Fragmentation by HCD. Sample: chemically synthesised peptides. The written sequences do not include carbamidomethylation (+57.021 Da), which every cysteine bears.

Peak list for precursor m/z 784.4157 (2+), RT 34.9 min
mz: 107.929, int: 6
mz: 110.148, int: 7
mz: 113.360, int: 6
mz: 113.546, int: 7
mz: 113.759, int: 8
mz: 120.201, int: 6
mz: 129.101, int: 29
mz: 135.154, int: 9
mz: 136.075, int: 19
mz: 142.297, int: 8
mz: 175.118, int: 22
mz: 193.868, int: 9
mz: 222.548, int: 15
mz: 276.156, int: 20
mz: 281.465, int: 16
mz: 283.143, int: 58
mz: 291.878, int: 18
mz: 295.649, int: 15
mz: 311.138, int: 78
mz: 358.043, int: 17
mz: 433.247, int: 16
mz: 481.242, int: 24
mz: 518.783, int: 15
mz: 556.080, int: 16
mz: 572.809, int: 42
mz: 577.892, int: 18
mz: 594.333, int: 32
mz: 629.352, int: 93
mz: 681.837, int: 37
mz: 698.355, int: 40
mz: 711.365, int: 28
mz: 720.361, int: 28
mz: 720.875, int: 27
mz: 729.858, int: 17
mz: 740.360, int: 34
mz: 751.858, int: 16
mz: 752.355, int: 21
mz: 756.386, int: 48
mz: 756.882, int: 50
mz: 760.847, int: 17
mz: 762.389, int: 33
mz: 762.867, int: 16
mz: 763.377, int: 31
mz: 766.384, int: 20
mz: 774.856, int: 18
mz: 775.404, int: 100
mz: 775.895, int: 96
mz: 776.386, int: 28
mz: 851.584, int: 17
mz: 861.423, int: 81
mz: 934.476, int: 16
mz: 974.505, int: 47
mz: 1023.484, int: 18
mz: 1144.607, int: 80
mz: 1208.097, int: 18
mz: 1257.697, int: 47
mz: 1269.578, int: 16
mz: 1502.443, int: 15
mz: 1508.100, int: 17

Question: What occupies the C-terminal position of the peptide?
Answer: Lysine, symbol K.

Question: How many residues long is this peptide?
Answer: 12 residues.

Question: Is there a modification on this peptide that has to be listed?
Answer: The answer is no.

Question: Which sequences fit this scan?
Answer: YFIGLIYHREEK - 99%

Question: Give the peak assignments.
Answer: 629.352: y10++; 861.423: y6; 1144.607: y9; 311.138: b2; 283.143: a2; 1257.697: y10; 974.505: y7; 572.809: y9++; 698.355: y5; 594.333: b5; 129.101: y1-H2O; 711.365: b11++; 481.242: b4; 276.156: y2; 136.075: imm. Y

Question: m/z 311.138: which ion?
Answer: For m/z 311.138, the assignment is b2: the first 2 residues (YF), charge 1+.

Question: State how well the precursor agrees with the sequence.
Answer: Theory gives m/z 784.4170; the error is then -1.7 ppm.

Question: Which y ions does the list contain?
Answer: y2, y5, y6, y7, y9 and y10.

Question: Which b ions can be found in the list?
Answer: b2, b4, b5 and b11.